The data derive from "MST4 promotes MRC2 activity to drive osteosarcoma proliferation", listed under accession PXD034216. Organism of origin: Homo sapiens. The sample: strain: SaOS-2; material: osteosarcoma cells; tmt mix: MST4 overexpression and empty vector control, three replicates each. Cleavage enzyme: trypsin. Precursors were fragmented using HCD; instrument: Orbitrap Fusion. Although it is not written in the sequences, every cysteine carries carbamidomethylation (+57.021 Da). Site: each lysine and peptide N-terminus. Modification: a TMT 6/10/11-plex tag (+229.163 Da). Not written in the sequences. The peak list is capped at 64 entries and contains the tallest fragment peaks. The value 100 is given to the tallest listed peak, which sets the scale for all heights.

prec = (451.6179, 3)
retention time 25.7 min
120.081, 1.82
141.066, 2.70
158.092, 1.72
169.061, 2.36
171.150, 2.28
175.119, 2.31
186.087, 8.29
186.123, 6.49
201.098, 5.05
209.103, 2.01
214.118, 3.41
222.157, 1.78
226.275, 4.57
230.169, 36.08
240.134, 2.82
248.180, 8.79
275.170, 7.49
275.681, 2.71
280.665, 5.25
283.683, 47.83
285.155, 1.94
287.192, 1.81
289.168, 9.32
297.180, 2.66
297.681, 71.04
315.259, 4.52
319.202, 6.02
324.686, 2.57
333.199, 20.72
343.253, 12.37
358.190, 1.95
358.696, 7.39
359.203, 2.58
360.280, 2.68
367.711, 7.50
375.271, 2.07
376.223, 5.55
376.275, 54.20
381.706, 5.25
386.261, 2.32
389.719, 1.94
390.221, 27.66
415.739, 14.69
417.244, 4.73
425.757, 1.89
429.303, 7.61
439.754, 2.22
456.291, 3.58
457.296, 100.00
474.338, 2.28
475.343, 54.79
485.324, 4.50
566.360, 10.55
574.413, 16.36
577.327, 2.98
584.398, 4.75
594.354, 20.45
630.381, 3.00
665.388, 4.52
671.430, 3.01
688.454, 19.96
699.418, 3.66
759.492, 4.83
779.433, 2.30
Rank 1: LNHANVVK
Certainty: 0.99
Calculated mass: 1351.8342 Da | Error: -1.7 ppm | Explained intensity: 74% | Bonds covered: 7 of 7 | Neutral mass: 1351.832 Da | Order not fixed by the main ion series: none
Interpreted peaks: {"int. AN-CO": 158.092, "int. AN": 186.087, "int. NV-CO": 186.123, "int. HA": 209.103, "int. NV": 214.118, "tag ion": 230.169, "int. ANV": 285.155, "b3-NH3^2": 289.168, "b3^2": 297.681, "a1": 315.259, "b4-NH3^2": 324.686, "b4^2": 333.199, "b1": 343.253, "y1": 376.275, "b5-NH3^2": 381.706, "b5^2": 390.221, "a2": 429.303, "b6^2": 439.754, "b2": 457.296, "y2": 475.343, "a3": 566.360, "y3": 574.413, "b3-NH3": 577.327, "b3": 594.354, "b4": 665.388, "y4-NH3": 671.430, "y4": 688.454, "y5": 759.492, "b5": 779.433}